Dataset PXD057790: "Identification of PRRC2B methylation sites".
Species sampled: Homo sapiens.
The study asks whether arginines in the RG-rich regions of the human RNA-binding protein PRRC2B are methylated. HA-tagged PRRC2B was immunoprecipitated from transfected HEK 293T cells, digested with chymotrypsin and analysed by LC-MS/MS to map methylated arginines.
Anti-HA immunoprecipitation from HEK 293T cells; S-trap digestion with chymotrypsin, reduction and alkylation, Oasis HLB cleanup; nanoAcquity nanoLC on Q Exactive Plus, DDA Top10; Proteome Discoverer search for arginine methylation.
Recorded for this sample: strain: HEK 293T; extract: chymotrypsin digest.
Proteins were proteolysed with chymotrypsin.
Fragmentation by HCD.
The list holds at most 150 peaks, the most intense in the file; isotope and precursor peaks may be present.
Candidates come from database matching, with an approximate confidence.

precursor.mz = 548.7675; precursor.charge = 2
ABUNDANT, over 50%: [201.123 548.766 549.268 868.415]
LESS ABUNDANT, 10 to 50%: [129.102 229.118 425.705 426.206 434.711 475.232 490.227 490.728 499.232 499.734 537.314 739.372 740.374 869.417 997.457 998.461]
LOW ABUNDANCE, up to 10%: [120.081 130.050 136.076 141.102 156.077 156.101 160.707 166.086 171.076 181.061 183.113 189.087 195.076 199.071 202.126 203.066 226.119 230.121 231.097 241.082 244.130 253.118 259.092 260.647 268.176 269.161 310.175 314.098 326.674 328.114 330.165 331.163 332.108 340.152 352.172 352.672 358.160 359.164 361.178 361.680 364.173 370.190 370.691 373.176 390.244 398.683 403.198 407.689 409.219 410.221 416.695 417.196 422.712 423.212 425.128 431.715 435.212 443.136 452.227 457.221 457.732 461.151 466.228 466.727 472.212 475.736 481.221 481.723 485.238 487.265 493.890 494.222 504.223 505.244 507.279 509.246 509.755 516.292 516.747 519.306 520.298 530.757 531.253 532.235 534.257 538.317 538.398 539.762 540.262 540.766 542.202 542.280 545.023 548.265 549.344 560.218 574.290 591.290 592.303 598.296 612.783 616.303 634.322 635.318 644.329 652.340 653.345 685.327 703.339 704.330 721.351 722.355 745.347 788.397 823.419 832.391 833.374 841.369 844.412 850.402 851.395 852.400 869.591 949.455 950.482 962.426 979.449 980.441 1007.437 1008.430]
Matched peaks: [(166.086, "y1 +F"), (253.118, "y2 +S"), (409.219, "y3 +R"), (537.314, "y4 +K"), (269.161, "y4^2+"), (652.340, "y5 +D"), (326.674, "y5^2+"), (739.372, "y6 +S"), (370.190, "y6^2+"), (868.415, "y7 +E"), (434.711, "y7^2+"), (997.457, "y8 +E"), (499.232, "y8^2+"), (229.118, "b2 +VE"), (358.160, "b3 +E"), (560.218, "b5 +SD"), (844.412, "b7 +KR"), (422.712, "b7^2+"), (466.228, "b8^2+ +S"), (519.306, "y4-18"), (260.647, "y4-17^2+"), (635.318, "y5-17"), (850.402, "y7-18"), (851.395, "y7-17"), (425.705, "y7-18^2+"), (979.449, "y8-18"), (490.227, "y8-18^2+"), (340.152, "b3-18"), (457.221, "b8-18^2+"), (201.123, "a2"), (330.165, "a3"), (539.762, "precursor-18^2+"), (548.766, "precursor^2+"), (203.066, "int SD"), (231.097, "int EE-28"), (241.082, "int EE-18"), (244.130, "int DK"), (259.092, "int EE"), (314.098, "int ESD-18"), (331.163, "int SDK"), (332.108, "int ESD"), (461.151, "int EESD"), (487.265, "int SDKR"), (120.081, "F immonium"), (202.126, "a2 13C"), (230.121, "b2 13C"), (359.164, "b3 13C"), (370.691, "y6^2+ 13C"), (410.221, "y3 13C"), (423.212, "b7^2+ 13C"), (426.206, "y7-18^2+ 13C"), (435.212, "y7^2+ 13C"), (466.727, "b8^2+ 13C"), (490.728, "y8-18^2+ 13C"), (499.734, "y8^2+ 13C"), (538.317, "y4 13C"), (540.262, "precursor-18^2+ 13C"), (540.766, "precursor-18^2+ 13C2"), (549.268, "precursor^2+ 13C"), (653.345, "y5 13C"), (740.374, "y6 13C"), (852.400, "y7-17 13C"), (869.417, "y7 13C"), (998.461, "y8 13C")]
ID: VEESDKRSF (99%)
Theoretical neutral mass: 1095.5197 Da | Matched intensity: 86% | Backbone bonds with an ion: 8 of 8 | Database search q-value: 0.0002 | Species: Homo sapiens | Observed mass: 1095.520 Da | Residues the ladder does not order: none